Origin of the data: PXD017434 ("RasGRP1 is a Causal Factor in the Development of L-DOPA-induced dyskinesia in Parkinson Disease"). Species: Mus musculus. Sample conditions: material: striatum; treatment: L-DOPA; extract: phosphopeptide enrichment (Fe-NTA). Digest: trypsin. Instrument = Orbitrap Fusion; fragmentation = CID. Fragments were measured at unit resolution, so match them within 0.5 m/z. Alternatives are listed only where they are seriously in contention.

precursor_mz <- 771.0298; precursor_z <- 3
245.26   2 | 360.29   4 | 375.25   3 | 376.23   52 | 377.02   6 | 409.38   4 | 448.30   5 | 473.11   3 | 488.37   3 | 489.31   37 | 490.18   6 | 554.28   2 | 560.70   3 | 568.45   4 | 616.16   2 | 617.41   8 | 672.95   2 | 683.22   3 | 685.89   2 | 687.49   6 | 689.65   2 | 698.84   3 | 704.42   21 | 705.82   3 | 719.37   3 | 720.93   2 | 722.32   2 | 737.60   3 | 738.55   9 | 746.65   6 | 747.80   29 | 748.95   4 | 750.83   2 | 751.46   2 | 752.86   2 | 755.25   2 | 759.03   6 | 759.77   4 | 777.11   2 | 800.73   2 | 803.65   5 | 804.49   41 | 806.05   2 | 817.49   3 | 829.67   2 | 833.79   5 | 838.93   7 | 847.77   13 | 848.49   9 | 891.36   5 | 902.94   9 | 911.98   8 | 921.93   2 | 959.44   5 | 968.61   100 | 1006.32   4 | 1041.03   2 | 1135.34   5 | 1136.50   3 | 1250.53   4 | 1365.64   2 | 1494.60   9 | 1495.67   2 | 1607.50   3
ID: [+229.1629]-AFT[+79.9663]FDDEDDELSQLK[+229.1629] (99%)
Modifications: a TMT 6/10/11-plex tag on the N-terminus, phosphorylation on T3 and a TMT 6/10/11-plex tag on K15
Formula: C93[13C]8H154N19[15N]2O38P
Monoisotopic mass: 2310.0710 Da
Precursor error: -1.5 ppm
Explained intensity: 80%
Bond coverage: 11 of 14
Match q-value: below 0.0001
Protein: Spermatogenesis-defective protein 39 homolog (Vipas39, Q8BGQ1)
Protein positions: 19-33
Protein's organism: Mus musculus
Stretches of unproven order: A1-F2, T3-D5
Ions assigned:
968.61: b14 2+
376.23: y1
804.49: b11 2+
489.31: y2
747.80: b10 2+
704.42: y4
847.77: b12 2+
902.94: b13-H2O 2+
1494.60: b10
738.55: p-H3PO4 3+
911.98: b13 2+
617.41: y3
838.93: b12-H2O 2+
687.49: y4-NH3
490.18: y2 iso1
1135.34: b7
891.36: b5
959.44: b14-H2O 2+
448.30: b2
568.45: b7 2+
409.38: y5 2+
1006.32: b6
1250.53: b8
817.49: y5
683.22: b9 2+
1136.50: b7 iso1
698.84: b10-H3PO4 2+
1607.50: b11
1365.64: b9
755.25: b11-H3PO4 2+
1495.67: b10 iso1